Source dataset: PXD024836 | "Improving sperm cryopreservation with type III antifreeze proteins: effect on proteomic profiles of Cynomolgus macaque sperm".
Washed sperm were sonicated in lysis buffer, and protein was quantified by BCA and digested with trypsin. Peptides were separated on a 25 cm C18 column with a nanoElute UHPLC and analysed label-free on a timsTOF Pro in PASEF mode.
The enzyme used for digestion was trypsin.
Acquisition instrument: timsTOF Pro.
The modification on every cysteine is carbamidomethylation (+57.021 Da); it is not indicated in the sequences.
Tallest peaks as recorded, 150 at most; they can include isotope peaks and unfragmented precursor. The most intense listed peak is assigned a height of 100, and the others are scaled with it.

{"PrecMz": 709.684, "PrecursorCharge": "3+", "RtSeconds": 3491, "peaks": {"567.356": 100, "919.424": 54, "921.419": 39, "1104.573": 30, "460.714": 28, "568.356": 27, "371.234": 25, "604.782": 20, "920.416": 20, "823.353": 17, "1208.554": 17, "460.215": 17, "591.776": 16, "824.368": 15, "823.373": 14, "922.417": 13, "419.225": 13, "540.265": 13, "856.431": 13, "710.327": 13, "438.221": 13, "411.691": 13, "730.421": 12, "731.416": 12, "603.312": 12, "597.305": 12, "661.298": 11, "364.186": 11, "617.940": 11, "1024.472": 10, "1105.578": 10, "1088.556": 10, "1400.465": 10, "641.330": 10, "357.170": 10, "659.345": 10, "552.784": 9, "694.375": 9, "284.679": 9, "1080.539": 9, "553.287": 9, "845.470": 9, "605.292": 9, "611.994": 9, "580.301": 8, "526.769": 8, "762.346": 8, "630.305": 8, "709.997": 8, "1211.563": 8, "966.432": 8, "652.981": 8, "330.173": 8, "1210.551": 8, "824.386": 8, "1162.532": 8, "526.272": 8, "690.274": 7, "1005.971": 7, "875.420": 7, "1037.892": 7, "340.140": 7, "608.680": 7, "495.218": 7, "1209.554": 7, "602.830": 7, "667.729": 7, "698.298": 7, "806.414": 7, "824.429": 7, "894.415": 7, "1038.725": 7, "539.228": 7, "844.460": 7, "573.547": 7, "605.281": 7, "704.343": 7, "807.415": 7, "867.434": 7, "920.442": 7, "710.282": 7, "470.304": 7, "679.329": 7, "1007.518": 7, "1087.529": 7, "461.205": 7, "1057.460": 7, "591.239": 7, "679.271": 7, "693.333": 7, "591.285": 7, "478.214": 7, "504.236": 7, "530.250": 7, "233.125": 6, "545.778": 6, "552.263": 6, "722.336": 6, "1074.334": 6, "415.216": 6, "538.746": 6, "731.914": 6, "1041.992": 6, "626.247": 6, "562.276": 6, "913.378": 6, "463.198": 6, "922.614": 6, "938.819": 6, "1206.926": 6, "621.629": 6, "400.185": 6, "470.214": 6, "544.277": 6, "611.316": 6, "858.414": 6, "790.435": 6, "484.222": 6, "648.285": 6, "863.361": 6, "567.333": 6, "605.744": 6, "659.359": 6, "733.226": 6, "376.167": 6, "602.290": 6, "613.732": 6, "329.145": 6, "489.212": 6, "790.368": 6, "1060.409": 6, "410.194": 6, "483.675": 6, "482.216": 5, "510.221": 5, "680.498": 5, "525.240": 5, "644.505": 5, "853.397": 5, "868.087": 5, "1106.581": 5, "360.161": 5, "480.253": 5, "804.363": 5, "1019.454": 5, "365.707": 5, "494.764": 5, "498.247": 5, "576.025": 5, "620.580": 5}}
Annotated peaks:
- y3, 371.234
- y4, 470.304
- y5, 567.356
- y6, 730.421
- y6^2+, 365.707
- y7, 844.460
- y8, 1007.518
- y9, 1104.573
- y9^2+, 552.784
- y10^2+, 603.312
- b3, 364.186
- b4, 495.218
- b6, 722.336
- y9-NH3, 1087.529
- y9-NH3^2+, 544.277
- b6-H2O, 704.343
- y9^2+ M+1, 553.287
- y5 M+1, 568.356
- y9 M+1, 1105.578
- y9 M+2, 1106.581
ID: YSIMINEATPYNYPVPVR (99%)
Mods: none; Elemental formula: C98H147N23O28S; Matched intensity: 22%; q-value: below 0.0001; Order not fixed by the main ion series: Y1-I3, I5-N6, E7-A8, P16-R18